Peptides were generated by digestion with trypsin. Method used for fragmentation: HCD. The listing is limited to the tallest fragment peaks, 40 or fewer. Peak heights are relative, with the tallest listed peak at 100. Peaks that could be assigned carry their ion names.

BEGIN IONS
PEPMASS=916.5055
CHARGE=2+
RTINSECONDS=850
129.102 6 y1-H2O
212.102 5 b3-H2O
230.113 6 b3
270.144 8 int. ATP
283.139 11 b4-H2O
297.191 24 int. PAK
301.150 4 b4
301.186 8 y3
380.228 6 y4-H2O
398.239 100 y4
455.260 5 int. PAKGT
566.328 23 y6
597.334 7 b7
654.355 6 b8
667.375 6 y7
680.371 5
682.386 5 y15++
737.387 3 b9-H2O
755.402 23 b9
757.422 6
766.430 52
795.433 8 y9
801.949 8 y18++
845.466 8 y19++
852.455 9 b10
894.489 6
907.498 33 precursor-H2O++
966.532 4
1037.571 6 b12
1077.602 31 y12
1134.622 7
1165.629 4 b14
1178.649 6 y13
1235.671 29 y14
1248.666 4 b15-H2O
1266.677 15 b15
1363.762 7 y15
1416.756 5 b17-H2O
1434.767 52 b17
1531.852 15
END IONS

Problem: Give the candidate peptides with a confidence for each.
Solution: AASAPAKGTPGKGATPAPPGK (secure, 99%)

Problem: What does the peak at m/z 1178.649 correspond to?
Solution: m/z 1178.649: y13, the last 13 residues (TPGKGATPAPPGK), charge 1+.

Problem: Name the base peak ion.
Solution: The identity of the m/z 398.239 peak is y4: the last 4 residues (PPGK), charge 1+.

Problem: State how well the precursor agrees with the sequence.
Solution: The calculated m/z equals 916.5049; accordingly, the error equals +0.7 ppm.

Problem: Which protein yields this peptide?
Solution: Treacle protein (TCOF1, Q13428), residues 302 to 322.